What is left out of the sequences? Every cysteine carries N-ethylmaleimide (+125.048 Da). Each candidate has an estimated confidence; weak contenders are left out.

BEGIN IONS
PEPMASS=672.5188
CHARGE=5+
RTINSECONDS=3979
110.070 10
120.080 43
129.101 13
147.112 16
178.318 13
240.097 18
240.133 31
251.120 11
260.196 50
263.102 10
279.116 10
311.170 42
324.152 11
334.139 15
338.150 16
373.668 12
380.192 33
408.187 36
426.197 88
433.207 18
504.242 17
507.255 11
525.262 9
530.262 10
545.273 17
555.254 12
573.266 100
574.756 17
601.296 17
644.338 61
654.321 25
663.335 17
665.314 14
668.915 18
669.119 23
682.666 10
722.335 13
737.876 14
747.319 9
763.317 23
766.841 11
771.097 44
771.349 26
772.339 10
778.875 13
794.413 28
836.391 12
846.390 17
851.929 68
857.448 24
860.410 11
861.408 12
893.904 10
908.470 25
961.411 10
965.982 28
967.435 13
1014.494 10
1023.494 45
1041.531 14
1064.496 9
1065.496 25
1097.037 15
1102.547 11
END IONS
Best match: QQQNGHAVDTSFDDLDLNRYPSPTHFDIK (prob. 90%)
Mods: none
Theoretical neutral mass: 3357.5650 Da
Error: -2.2 ppm
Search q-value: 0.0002
Labelled peaks:
ion	m/z
Imm-H	110.070
Imm-F	120.080
y1-H2O	129.101
y1	147.112
b2-NH3	240.097
y2	260.196
FD internal	263.102
b6-H2O++	338.150
b7-H2O++	373.668
b11-H2O++	574.756
precursor-H2O^5	668.915
precursor-NH3^5	669.119
y17+++	682.666
y12++	737.876
b7-NH3	747.319
b14-H2O++	763.317
y13++	794.413
b8-NH3	846.390
y14++	851.929
y7	857.448
y15++	908.470
b9-NH3	961.411
y16++	965.982
y17-H2O++	1014.494
y17++	1023.494
y9	1041.531
y18++	1097.037

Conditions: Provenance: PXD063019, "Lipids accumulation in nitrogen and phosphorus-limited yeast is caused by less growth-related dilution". Species in the dataset: Yarrowia lipolytica and Rhodotorula toruloides. Sample conditions: strain: IFO0880; material: cells; method: label-free data-dependent acquisition, Orbitrap Fusion Lumos. The peptides result from digestion with trypsin. Method used for fragmentation: HCD.